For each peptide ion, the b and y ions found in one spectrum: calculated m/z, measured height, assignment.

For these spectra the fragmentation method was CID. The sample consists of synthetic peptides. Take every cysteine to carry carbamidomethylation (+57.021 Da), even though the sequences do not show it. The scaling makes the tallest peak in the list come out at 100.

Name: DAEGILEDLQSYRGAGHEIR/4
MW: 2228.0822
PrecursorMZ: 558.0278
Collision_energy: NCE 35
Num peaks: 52
175.119 1 y1+
185.440 1 y4+++
187.071 7 b2+
204.447 1 y5+++
209.126 1 y3++
228.126 1 y6+++
247.133 1 y7+++
288.203 1 y2+
299.167 1 y8+++
306.167 1 y5++
316.114 5 b3+
341.685 1 y6++
353.521 1 y9+++
370.196 1 y7++
373.135 4 b4+
382.532 2 y10+++
417.246 1 y3+
425.218 2 y11+++
448.246 1 y8++
462.913 3 y12+++
486.219 10 b5+
501.255 10 y13+++
529.778 3 y9++
544.269 29 y14+++
554.305 1 y4+
573.294 2 y10++
599.304 3 b6+
604.955 1 b17+++
611.326 1 y5+
619.659 10 y16+++
637.323 2 y11++
647.969 1 b18+++
681.680 1 y18+++
682.363 100 y6+
693.865 1 y12++
705.359 2 y19+++
728.346 2 b7+
739.385 1 y7+
751.379 5 y13++
774.370 1 b14++
815.900 2 y14++
838.400 1 b16++
843.373 1 b8+
895.486 1 y8+
928.984 1 y16++
956.457 1 b9+
957.495 1 y17++
971.451 1 b18++
1027.993 1 b19++
1084.516 1 b10+
1145.581 1 y10+
1171.548 1 b11+

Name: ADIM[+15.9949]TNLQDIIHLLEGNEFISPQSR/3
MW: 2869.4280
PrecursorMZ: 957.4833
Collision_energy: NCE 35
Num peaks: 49
287.651 1 y5++
344.193 1 y6++
390.210 1 y3+
447.191 2 b4+
482.248 2 y8++
487.262 34 y4+
539.270 3 y9++
548.238 2 b5+
574.294 100 y5+
632.302 7 y11++
662.281 4 b6+
687.378 32 y6+
691.343 5 b12++
745.386 4 y13++
747.885 7 b13++
775.365 8 b7+
813.915 7 y14++
834.447 33 y7+
868.948 17 b15++
870.457 8 y15++
897.459 12 b16++
903.424 5 b8+
926.999 7 y16++
963.489 3 y8+
984.513 5 y17++
1019.002 17 b18++
1048.542 14 y18++
1077.532 11 y9+
1092.536 26 b19++
1105.084 2 y19++
1131.535 7 b10+
1134.554 24 y10+
1149.078 89 b20++
1162.106 6 y20++
1192.594 33 b21++
1212.630 22 y21++
1241.120 5 b22++
1244.619 2 b11+
1263.596 16 y11+
1305.149 5 b23++
1342.689 2 y23++
1376.680 4 y12+
1381.678 1 b12+
1489.765 1 y13+
1494.762 4 b13+
1607.846 4 b14+
1736.889 1 b15+
1739.907 1 y15+
1793.910 1 b16+

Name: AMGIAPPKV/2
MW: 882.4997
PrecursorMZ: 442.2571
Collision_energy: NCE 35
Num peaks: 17
203.085 20 b2+
220.647 1 y4++
246.181 9 y2+
256.166 3 y5++
260.106 11 b3+
341.218 7 y7++
343.234 19 y3+
373.190 47 b4+
383.718 10 b8++
406.739 7 y8++
511.324 100 y5+
541.280 2 b6+
624.408 6 y6+
638.333 2 b7+
681.429 73 y7+
766.428 4 b8+
812.470 1 y8+

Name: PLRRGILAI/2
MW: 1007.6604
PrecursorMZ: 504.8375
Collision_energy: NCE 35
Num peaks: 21
203.139 22 y2+
211.144 6 b2+
262.177 6 b4++
290.688 20 b5++
316.223 7 y3+
347.230 15 b6++
367.245 10 b3+
399.769 26 y7++
403.772 74 b7++
429.307 4 y4+
439.290 100 b8++
456.311 16 y8++
486.329 19 y5+
523.346 12 b4+
580.368 8 b5+
642.430 21 y6+
693.452 4 b6+
798.531 6 y7+
806.536 2 b7+
877.573 5 b8+
911.615 1 y8+